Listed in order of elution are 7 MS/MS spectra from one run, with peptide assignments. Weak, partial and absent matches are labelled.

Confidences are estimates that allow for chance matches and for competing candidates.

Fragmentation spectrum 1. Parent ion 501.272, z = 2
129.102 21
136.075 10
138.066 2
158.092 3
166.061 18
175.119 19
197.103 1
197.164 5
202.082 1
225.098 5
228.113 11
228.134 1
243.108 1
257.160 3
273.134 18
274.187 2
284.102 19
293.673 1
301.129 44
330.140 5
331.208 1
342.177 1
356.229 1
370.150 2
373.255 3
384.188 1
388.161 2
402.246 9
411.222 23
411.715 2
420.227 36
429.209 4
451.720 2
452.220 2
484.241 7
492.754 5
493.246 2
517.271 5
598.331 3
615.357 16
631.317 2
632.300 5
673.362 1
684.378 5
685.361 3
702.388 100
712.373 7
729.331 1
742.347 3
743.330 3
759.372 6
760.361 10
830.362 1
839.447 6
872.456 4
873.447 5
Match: KIQN(deam)DAGVR (0.95)
What each peak is: 158.092: y(1)-NH3; 175.119: y(1); 257.160: y(2)-NH3; 274.187: y(2); 331.208: y(3); 402.246: y(4); 492.754: p-NH3²⁺; 517.271: y(5); 632.300: y(6); 742.347: y(7)-H2O; 743.330: y(7)-NH3; 760.361: y(7); 873.447: y(8)

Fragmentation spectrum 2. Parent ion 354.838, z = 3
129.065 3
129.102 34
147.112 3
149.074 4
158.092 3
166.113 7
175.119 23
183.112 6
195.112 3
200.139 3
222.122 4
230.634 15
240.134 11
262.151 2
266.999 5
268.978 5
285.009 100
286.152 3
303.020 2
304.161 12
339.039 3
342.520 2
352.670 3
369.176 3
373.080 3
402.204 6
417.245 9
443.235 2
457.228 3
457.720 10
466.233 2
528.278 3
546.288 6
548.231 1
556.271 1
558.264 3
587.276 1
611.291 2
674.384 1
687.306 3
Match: MQVEDERR (0.99)
What each peak is: 158.092: y(1)-NH3; 166.113: y(2)²⁺; 175.119: y(1); 222.122: y(3)-NH3²⁺; 230.634: y(3)²⁺; 352.670: y(5)²⁺; 402.204: y(6)²⁺; 443.235: y(3)-NH3; 457.228: y(7)-H2O²⁺; 457.720: y(7)-NH3²⁺; 466.233: y(7)²⁺; 558.264: y(4)-NH3; 687.306: y(5)-NH3

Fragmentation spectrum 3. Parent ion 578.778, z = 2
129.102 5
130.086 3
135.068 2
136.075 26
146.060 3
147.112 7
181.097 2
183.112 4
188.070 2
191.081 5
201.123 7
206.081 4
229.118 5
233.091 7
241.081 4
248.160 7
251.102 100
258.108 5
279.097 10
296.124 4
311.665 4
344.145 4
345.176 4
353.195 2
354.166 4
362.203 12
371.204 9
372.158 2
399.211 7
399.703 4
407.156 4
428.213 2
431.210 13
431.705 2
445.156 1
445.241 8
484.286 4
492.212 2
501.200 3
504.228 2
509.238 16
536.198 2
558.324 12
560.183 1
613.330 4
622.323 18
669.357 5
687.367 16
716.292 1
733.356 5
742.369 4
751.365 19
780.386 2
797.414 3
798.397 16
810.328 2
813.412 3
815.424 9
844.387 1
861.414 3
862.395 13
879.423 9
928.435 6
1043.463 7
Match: LDDAEEIHSK (0.90)
What each peak is: 129.102: y(1)-H2O; 130.086: y(1)-NH3; 147.112: y(1); 201.123: a(2); 229.118: b(2); 344.145: b(3); 353.195: y(3)-H2O; 371.204: y(3); 484.286: y(4); 613.330: y(5); 742.369: y(6); 813.412: y(7); 928.435: y(8); 1043.463: y(9)

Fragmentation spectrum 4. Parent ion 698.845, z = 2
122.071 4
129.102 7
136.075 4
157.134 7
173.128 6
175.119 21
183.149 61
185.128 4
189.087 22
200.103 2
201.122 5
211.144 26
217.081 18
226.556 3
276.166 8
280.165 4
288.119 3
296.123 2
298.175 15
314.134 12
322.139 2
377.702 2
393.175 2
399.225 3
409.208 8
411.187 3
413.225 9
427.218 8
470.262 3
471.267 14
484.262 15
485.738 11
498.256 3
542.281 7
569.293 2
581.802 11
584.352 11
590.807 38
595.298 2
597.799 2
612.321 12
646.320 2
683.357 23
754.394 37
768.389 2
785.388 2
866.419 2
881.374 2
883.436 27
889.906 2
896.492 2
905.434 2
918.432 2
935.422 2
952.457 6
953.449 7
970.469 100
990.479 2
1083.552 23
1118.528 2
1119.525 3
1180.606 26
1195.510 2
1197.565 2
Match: SEPLSEAAQAHTR (0.99)
What each peak is: 173.128: int LS-CO; 175.119: y(1); 183.149: int PL-CO; 189.087: a(2); 200.103: int AQ; 201.122: int LS; 211.144: int PL; 217.081: b(2); 276.166: y(2); 280.165: int PLS-H2O; 288.119: int SEA; 296.123: b(3)-H2O; 298.175: int PLS; 314.134: b(3); 377.702: y(7)²⁺; 399.225: a(4); 409.208: b(4)-H2O; 413.225: y(3); 427.218: b(4); 484.262: y(4); 485.738: y(9)²⁺; 498.256: int PLSEA; 542.281: y(10)²⁺; 569.293: int PLSEAA; 581.802: y(11)-H2O²⁺; 590.807: y(11)²⁺; 595.298: y(5)-NH3; 612.321: y(5); 646.320: y(12)-H2O²⁺; 683.357: y(6); 754.394: y(7); 883.436: y(8); 952.457: y(9)-H2O; 953.449: y(9)-NH3; 970.469: y(9); 1083.552: y(10); 1180.606: y(11)

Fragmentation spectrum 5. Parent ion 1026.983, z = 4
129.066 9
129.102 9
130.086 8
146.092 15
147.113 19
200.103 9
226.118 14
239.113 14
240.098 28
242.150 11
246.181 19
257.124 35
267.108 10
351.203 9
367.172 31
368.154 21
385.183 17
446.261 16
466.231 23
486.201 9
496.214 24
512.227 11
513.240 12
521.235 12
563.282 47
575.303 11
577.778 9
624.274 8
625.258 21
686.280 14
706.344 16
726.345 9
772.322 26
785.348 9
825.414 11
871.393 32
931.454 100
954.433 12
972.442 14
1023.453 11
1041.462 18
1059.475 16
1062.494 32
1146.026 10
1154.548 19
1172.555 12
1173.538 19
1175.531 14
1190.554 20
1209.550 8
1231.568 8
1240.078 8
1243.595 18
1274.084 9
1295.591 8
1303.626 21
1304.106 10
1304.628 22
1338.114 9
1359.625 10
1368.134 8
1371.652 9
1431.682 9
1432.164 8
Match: not identified

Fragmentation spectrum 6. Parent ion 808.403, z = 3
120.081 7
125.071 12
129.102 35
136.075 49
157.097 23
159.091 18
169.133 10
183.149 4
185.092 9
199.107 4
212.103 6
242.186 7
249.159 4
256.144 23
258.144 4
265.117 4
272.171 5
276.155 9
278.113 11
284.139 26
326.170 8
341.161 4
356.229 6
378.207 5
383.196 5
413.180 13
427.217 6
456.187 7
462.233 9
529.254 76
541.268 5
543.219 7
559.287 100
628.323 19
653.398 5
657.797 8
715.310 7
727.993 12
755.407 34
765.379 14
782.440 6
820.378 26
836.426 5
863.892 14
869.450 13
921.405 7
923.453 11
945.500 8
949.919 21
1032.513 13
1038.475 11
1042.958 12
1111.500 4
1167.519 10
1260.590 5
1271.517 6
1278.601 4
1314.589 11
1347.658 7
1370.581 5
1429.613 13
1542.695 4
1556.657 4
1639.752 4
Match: LKNPTVEYMN(deam)SIYNPVPWEK (0.98)
What each peak is: 129.102: y(1)-H2O; 136.075: imm Y; 159.091: imm W; 242.186: b(2); 258.144: y(2)-H2O; 276.155: y(2); 356.229: b(3); 378.207: y(6)²⁺; 413.180: int PWE; 427.217: int PTVE; 462.233: y(3); 559.287: y(4); 653.398: b(6); 755.407: y(6); 782.440: b(7); 869.450: y(7); 945.500: b(8); 1032.513: y(8); 1260.590: b(11)-H2O; 1278.601: b(11); 1347.658: y(11)

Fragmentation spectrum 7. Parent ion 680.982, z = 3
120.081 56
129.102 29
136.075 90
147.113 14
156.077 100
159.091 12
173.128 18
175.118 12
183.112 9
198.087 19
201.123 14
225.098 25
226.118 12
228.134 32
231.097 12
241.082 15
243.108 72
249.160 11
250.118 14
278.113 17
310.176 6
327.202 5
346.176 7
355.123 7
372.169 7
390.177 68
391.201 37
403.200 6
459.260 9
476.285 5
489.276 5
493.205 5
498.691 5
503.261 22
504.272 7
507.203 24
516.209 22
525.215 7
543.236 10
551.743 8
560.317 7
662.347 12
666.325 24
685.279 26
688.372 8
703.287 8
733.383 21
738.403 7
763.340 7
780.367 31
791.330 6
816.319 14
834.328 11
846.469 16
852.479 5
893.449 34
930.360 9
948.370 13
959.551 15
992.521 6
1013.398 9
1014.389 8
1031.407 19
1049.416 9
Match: EENKSDMNTVLNYIFSH (0.99)
What each peak is: 120.081: imm F; 136.075: imm Y; 156.077: y(1); 173.128: int TV-CO; 183.112: int TV-H2O; 201.123: int TV; 225.098: y(2)-H2O; 228.134: int LN; 231.097: a(2); 241.082: b(2)-H2O; 243.108: y(2); 250.118: int NY-CO; 278.113: int NY; 327.202: int VLN; 355.123: b(3)-H2O; 372.169: y(3)-H2O; 390.177: y(3); 503.261: y(4); 516.209: b(9)-H2O²⁺; 525.215: b(9)²⁺; 666.325: y(5); 685.279: b(6)-H2O; 703.287: b(6); 763.340: y(6)-NH3; 780.367: y(6); 816.319: b(7)-H2O; 834.328: b(7); 893.449: y(7); 930.360: b(8)-H2O; 948.370: b(8); 992.521: y(8); 1031.407: b(9)-H2O; 1049.416: b(9)

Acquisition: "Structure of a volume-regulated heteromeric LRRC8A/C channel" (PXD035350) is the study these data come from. Species listed for the study: Homo sapiens and Mus musculus. Affinity-purified complexes digested with iST kit, heavy peptides spiked in; nanoUPLC C18 column, 60 min gradient, Orbitrap Exploris 480 in PRM mode and DDA. For digestion, trypsin was used. Mass spectrometer: Orbitrap Exploris 480.